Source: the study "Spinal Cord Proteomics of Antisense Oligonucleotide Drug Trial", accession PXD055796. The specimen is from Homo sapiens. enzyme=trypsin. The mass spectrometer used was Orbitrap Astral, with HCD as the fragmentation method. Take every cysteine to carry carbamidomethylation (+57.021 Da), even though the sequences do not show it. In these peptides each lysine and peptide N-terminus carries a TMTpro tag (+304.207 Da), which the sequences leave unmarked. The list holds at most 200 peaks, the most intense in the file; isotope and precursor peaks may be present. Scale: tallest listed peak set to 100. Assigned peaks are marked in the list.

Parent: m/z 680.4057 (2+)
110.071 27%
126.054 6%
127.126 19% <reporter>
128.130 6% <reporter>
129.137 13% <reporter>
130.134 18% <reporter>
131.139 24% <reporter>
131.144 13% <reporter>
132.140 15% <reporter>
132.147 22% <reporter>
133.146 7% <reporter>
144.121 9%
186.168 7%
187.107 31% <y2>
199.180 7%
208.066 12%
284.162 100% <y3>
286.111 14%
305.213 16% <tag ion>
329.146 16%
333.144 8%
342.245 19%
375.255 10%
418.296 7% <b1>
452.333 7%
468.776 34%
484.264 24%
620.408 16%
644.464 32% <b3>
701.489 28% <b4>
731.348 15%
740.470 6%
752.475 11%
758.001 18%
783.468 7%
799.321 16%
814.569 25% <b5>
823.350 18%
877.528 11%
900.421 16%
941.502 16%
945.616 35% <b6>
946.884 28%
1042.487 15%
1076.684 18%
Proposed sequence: LILGLMMPPA
Confidence: 99%
PTMs: only the fixed ones; Calculated monoisotopic mass: 1358.7990 Da; Explained intensity: 50%; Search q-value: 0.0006; Source protein: Annexin A6 (ANXA6, P08133); Species: Homo sapiens; Specificity: one end was not made by the enzyme; Order not fixed by the main ion series: P9-A10